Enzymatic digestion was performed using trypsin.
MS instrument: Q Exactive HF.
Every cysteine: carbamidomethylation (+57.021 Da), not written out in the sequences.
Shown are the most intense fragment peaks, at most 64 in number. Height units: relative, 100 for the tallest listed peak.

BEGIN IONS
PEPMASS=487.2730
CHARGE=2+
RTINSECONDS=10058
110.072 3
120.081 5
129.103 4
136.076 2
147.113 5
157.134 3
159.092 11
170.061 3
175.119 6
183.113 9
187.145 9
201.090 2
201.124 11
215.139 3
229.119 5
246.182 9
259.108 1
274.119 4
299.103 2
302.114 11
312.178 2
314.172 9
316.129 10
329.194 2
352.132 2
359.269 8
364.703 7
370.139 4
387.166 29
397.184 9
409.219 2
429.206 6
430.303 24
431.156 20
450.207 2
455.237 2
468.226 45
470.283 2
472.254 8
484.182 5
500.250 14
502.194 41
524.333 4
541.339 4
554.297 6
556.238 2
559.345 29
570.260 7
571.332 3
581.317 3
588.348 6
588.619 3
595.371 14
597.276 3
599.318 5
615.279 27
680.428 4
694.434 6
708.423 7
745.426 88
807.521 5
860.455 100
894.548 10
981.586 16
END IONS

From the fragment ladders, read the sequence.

The precursor m/z of 487.2730 at charge 2+ translates to a neutral mass of 972.531 Da.

The y-ion series, read from the C-terminus, with a start of 19.018 (water plus a proton):
y1 147.113: +128.095 = K
y2 246.182: +99.069 = V
y3 359.269: +113.087 = L/I
y4 430.303: +71.034 = A
y5 559.345: +129.042 = E
y6 745.426: +186.081 = W
y7 860.455: +115.029 = D
Remainder from the last y ion to MH+: 113.08 = L/I

With a proton (1.007) as the starting point, the b ladder from the N-terminus reads:
b2 229.119: +228.112 = a gap (could be D + L/I, or E + V, or M + P, in either order)
b 615.279: +386.160 = an unassigned stretch
Last b ion to MH+ minus water: 340.25 = an unassigned stretch

Match: LDWEALVK, calculated mass 972.528 Da. Caveat: nothing in these steps tells L from I.

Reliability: almost certain, 99%
Matched peaks:
129.103	y1-H2O+
147.113	y1+
159.092	imm(W)
201.124	a2+
229.119	b2+
246.182	y2+
274.119	internal DW-CO
302.114	internal DW
314.172	internal EAL
316.129	internal WE
359.269	y3+
364.703	y6-NH3++
387.166	internal WEA
397.184	b3-H2O+
430.303	y4+
431.156	internal DWE
500.250	internal WEAL
502.194	internal DWEA
541.339	y5-H2O+
559.345	y5+
615.279	b5+
745.426	y6+
860.455	y7+